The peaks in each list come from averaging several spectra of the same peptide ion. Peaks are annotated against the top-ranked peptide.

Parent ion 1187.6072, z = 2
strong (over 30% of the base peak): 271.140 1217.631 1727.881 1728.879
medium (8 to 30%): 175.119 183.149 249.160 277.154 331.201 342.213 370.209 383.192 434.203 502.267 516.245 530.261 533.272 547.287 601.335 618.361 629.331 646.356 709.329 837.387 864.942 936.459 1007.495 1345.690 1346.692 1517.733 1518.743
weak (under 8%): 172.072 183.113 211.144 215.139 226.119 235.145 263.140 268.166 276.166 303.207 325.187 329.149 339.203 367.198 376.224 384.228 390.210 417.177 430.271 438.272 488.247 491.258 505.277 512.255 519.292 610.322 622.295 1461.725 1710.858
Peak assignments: {"y1": 175.119, "y2": 276.166, "y3": 390.210, "y4": 491.258, "y5": 622.295, "y6": 709.329, "y7": 837.387, "y8": 936.459, "y9": 1007.495, "y11": 1217.631, "y13": 1345.690, "y15": 1517.733, "y17": 1727.881, "b2": 277.154, "b3": 376.224, "y17-NH3": 1710.858, "b5-H2O": 530.261, "b6-H2O": 629.331, "a2": 249.160, "int(PI-CO)": 183.149, "int(PI)": 211.144, "int(GAP)": 226.119, "int(YV-CO)": 235.145, "int(YV)": 263.140, "int(PIG)": 268.166, "int(GAPI)": 339.203, "int(PIGD)": 383.192, "y13 iso1": 1346.692, "y15 iso1": 1518.743, "y17 iso1": 1728.879}
First choice: IYVGN(+0.98)VPIGDGAPIAVQSMTNTR
Certainty: 0.99
Other possibilities: none
Formula: C103H168N28O34S
Monoisotopic mass: 2373.1998 Da
Source protein: 4-hydroxy-3-methylbut-2-en-1-yl diphosphate synthase (flavodoxin) (ispG, P62620)
Position in protein: 15-37
Order taken from the database: I1-Y2, G4-V6, P7-I8, G9-D10, G11-A12, P13-I14

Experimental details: Sample organism: Escherichia coli. Fragmentation mode: HCD.